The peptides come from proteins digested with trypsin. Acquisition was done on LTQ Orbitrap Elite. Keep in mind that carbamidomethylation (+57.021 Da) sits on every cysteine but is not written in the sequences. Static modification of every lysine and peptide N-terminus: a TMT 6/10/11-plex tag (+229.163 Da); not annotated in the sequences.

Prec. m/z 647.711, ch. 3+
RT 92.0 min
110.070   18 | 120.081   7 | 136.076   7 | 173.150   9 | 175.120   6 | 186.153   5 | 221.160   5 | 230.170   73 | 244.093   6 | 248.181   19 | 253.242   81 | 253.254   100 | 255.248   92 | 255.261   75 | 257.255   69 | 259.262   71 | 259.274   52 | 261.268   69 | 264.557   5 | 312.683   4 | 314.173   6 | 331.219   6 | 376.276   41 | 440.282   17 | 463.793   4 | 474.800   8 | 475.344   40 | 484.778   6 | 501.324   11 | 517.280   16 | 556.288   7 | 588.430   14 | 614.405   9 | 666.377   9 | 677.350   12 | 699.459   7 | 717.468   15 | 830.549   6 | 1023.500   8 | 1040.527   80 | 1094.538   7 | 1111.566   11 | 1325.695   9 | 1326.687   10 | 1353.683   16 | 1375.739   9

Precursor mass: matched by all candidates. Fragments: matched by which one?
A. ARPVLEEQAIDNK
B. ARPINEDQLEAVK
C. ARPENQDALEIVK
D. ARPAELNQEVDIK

C: ARPENQDALEIVK. Matched fragment ions of the b and y series: 1 for A, 2 for B, 10 for C and 1 for D.

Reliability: 0.99
Peak assignments: 1040.527 [b7]; 230.170 [intact tag]; 376.276 [y1]; 475.344 [y2]; 440.282 [b2-NH3]; 1353.683 [b10]; 717.468 [y4]; 588.430 [y3]; 677.350 [b10 2+]; 1111.566 [b8]; 1326.687 [a10 isotope]; 1325.695 [a10]; 666.377 [b4-NH3]; 1023.500 [b7-NH3]; 556.288 [b8 2+]; 699.459 [y4-H2O]; 1094.538 [b8-NH3]; 830.549 [y5]